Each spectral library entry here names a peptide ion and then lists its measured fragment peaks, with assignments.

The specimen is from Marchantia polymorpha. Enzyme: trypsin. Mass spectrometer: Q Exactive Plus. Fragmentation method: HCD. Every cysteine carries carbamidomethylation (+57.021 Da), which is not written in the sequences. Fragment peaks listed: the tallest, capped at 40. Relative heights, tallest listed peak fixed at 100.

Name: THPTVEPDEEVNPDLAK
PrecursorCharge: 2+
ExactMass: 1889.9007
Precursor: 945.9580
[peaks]
110.07[5] imm H
147.11[7] y1
166.06[6]
167.09[11]
195.09[25]
199.11[7] int(PT)
211.12[8] a2
218.15[4] y2
221.10[5] b2-H2O
222.09[19]
239.11[100] b2
280.17[6] int(PTV-H2O)
298.18[5] int(PTV)
331.23[7] y3
399.22[7]
419.20[4] b4-H2O
427.22[25] int(PTVE)
518.27[9] b5-H2O
536.28[4] b5
543.31[14] y5
613.79[5] y11^2+
657.35[7] y6
665.32[12] b6
817.90[5] y15-H2O^2+
826.75[4]
826.90[58] y15^2+
895.43[6] y16^2+
902.48[4]
936.95[6] prec-H2O^2+
1110.50[5]
1226.59[54] y11
1234.53[4]
1337.60[6] y12-H2O
1348.57[7]
1355.63[16] y12
1356.61[4]
1454.68[8] y13
1555.72[7]
1634.76[5] y15-H2O
1652.80[56] y15
Assignment confidence: confident, 99%

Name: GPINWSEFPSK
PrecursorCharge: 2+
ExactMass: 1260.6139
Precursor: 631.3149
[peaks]
101.07[8]
102.06[12] imm E
120.08[29] imm F
127.09[49] a2
129.10[19] y1-H2O
130.09[8] y1-NH3
136.08[15]
147.11[22] y1
155.08[100] b2
159.09[9] imm W
175.12[14]
183.15[18] int(PI-CO)
201.12[7]
207.11[7]
210.02[7]
211.14[10] int(PI)
228.13[9] int(IN)
234.14[13] y2
235.11[13]
240.17[19] a3
250.15[8] b3-H2O
268.17[15] b3
301.13[7] int(NW)
331.20[68] y3
337.19[7]
382.21[8] b4
396.22[7]
446.23[7]
458.23[10]
478.27[22] y4
540.29[9]
551.26[7] b5-NH3
622.80[10] prec-NH3^2+
694.34[37] y6
715.41[8]
843.40[8]
880.42[34] y7
915.44[15]
994.46[53] y8
1107.55[15] y9
Assignment confidence: confident, 99%

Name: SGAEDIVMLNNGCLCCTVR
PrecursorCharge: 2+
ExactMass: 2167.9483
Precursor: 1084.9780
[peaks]
101.07[15]
129.10[17]
130.09[14]
136.08[30]
147.11[21]
175.12[32] y1
204.09[30]
213.16[15] int(IV)
216.10[14] b3
228.13[15] int(LN)
320.13[20]
345.14[14] b4
442.16[36] b5-H2O
460.17[52] b5
535.26[22] y4
545.25[28] a6
555.24[21] b6-H2O
573.25[49] b6
654.31[14] b7-H2O
672.32[26] b7
695.29[27] y5
803.36[23] b8
808.39[15]
916.42[13]
925.47[17]
1025.43[45] y8
1071.53[19]
1072.54[26]
1139.46[37] y9
1253.52[90] y10
1343.05[14]
1366.60[68] y11
1450.68[13]
1451.68[17]
1480.60[16] y12-NH3
1490.68[16]
1491.67[20]
1497.64[100] y12
1499.63[20]
1596.71[50] y13
Assignment confidence: confident, 99%